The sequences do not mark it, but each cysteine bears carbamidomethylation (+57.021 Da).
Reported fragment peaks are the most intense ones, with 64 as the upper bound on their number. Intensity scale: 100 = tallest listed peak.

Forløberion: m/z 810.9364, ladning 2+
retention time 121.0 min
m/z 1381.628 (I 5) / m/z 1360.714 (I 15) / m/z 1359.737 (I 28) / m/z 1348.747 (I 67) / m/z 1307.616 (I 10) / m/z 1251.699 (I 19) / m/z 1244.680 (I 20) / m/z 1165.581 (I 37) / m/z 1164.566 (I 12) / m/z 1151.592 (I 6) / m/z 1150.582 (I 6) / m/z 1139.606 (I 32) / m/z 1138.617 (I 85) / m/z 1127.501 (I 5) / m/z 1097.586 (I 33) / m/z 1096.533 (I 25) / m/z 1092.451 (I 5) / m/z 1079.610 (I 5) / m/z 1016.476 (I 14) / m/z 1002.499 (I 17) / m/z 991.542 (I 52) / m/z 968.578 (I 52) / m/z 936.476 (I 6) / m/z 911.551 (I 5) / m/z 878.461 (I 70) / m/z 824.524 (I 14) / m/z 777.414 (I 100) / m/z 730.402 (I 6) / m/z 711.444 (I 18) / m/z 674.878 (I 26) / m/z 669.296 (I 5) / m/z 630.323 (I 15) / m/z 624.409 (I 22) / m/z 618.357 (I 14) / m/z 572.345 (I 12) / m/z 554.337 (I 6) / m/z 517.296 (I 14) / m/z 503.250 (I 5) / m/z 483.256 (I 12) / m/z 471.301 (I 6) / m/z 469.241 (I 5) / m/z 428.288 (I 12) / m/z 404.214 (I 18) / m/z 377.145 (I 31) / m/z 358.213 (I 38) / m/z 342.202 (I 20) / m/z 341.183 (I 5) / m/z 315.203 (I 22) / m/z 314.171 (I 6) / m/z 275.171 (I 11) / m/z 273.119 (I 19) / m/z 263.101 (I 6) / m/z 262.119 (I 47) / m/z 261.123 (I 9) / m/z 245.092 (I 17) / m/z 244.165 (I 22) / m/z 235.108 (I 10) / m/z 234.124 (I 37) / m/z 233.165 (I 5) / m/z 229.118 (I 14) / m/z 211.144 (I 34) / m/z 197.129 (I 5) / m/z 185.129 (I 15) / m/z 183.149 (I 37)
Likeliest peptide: SGQPLFLTPYIEAGK
Probability: 99%
Lower-ranked matches: nothing close
Mass error: +1.4 ppm
Bond coverage: 9 of 14
Source protein: Probable serine carboxypeptidase CPVL (CPVL, Q9H3G5)
Position in protein: 39-53
Protein's organism: Homo sapiens
Order not fixed by the main ion series: S1-Q3, P9-Y10, A13-K15
Peak assignments:
ion	m/z
b3	273.119
y3	275.171
IEA internal	314.171
PLF internal	358.213
y4	404.214
b5	483.256
PYIE internal	503.250
y5	517.296
PLFLT internal	572.345
b6	630.323
y12++	674.878
y7	777.414
y8	878.461
y9	991.542
y10	1138.617
y11	1251.699
y12	1348.747
Probable co-eluting peptide: NFDFEGSLSPVIAPK [z=2] - y2 244.165, b2 262.119, y3 315.203, b3 377.145, y4 428.288, y6 624.409, y7 711.444, y8 824.524, y9 911.551, y10 968.578, y12 1244.680

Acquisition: Sample: Homo sapiens. The sample: run type: fraction series; material: cell lysate tryptic digest; method: 2D SCX-RP UHPLC-MS/MS, long gradients; fraction: SCX 20 mM salt step. Precursor fragmentation: HCD.